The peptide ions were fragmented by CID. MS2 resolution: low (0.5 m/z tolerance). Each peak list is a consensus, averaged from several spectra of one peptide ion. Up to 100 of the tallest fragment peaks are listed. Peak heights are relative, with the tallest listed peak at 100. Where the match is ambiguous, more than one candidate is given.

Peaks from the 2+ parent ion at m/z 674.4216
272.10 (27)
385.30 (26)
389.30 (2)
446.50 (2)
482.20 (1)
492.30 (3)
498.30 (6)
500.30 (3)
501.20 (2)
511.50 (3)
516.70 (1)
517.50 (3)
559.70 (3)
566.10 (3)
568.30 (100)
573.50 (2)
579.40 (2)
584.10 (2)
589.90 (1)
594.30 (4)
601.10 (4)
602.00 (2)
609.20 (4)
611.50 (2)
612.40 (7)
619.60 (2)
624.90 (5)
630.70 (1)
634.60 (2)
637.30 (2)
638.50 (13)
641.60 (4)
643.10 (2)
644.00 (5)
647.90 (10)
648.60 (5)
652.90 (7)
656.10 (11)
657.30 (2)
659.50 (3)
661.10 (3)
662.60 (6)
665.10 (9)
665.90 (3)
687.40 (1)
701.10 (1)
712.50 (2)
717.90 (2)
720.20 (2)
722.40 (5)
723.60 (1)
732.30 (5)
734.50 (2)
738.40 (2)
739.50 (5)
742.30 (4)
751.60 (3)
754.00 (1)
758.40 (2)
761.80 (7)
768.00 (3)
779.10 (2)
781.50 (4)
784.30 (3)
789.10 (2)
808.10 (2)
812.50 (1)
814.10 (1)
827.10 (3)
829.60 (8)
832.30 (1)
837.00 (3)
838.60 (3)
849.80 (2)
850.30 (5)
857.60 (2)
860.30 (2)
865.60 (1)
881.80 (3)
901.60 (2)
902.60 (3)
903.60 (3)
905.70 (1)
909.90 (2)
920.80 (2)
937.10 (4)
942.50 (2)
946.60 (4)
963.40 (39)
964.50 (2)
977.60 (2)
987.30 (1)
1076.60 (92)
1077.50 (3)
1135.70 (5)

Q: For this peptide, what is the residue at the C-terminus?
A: Arginine, R.

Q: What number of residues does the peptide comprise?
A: It has 12 residues.

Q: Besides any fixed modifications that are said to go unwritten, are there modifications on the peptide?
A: None.

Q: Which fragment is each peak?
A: y2 +PR 272.10, y3 +I 385.30, y4 +L 498.30, y6 +LQ 739.50, y7 +V 838.60, y10 +PEA 1135.70, y10^2 568.30, b9 963.40, b10 +I 1076.60, b5-H2O 492.30, b9-NH3 946.60, p-H2O^2 665.10, b9 M+1 964.50, b10 M+1 1077.50

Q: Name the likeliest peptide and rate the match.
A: LVPEAVLQLIPR, probability 0.98

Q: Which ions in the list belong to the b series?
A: b9 and b10.

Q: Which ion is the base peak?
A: The signal at m/z 568.30 is annotated y10^2: the last 10 residues (PEAVLQLIPR), charge 2+.

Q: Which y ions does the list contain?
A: y2, y3, y4, y6, y7 and y10.

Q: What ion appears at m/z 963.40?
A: The peak at m/z 963.40 is assigned to b9, which represents the first 9 residues (LVPEAVLQL), charge 1+.